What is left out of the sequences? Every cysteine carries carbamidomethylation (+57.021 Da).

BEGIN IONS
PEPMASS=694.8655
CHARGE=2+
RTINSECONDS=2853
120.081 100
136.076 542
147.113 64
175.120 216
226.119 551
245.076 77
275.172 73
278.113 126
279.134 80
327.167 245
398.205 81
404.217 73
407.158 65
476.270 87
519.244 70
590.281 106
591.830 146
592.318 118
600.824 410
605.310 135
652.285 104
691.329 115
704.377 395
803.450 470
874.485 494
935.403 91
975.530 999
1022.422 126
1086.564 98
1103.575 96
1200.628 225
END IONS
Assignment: TSPQTAVVEMAVR
Probability: 0.99
Monoisotopic mass: 1387.7129 Da; Explained intensity: 72%; Bonds covered: 9 of 12; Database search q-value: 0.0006; Protein's organism: Brucella abortus; Peptide ends: one end was not made by the enzyme
Explained peaks: 175.12: y1 +R, 476.27: y4 +MAV, 605.31: y5 +E, 704.38: y6 +V, 803.45: y7 +V, 874.49: y8 +A, 975.53: y9 +T, 1103.58: y10 +Q, 1200.63: y11 +P, 600.82: y11(2+), 1086.56: y10-NH3, 591.83: y11-H2O(2+), 592.32: y11-NH3(2+), 226.12: PQ internal, 327.17: PQT internal, 398.21: PQTA internal

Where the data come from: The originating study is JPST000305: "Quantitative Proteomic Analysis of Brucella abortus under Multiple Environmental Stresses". Material from Brucella abortus was analysed. Conditions of this sample: strain: 104-M; material: cells. Peptides were produced with trypsin as the protease. For these measurements the instrument was Q Exactive.